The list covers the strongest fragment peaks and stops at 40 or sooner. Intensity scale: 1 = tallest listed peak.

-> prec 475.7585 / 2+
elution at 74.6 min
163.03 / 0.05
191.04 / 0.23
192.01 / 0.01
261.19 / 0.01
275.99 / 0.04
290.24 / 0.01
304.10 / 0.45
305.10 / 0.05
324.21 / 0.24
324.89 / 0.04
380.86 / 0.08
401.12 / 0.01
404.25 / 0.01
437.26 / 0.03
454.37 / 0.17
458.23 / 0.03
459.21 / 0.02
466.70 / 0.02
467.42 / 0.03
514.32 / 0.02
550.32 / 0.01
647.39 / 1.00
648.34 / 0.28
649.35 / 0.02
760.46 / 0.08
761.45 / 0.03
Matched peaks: 290.24 y2 +DR; 437.26 y3 +F; 647.39 y5 +PL; 324.21 y5(2+); 760.46 y6 +L; 380.86 y6(2+); 191.04 b1 +[Carbamyl]-F; 304.10 b2 +L; 514.32 b4 +PL; 163.03 a1; 648.34 y5 iso1; 761.45 y6 iso1
Ranked matches:
1. [Carbamyl]-FLPLFDR, probability 0.90
Mods: carbamylation on the N-terminus; Chemical formula: C46H67N11O11; Calculated mass: 949.5022 Da; Share of listed intensity explained: 84%; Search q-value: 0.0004; Residues whose order the peaks leave open: P3-L4, D6-R7

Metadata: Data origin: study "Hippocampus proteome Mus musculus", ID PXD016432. Derived from Mus musculus. Enzyme: trypsin. Setup: Orbitrap Fusion ETD, CID. MS2 resolution: low (0.5 m/z tolerance).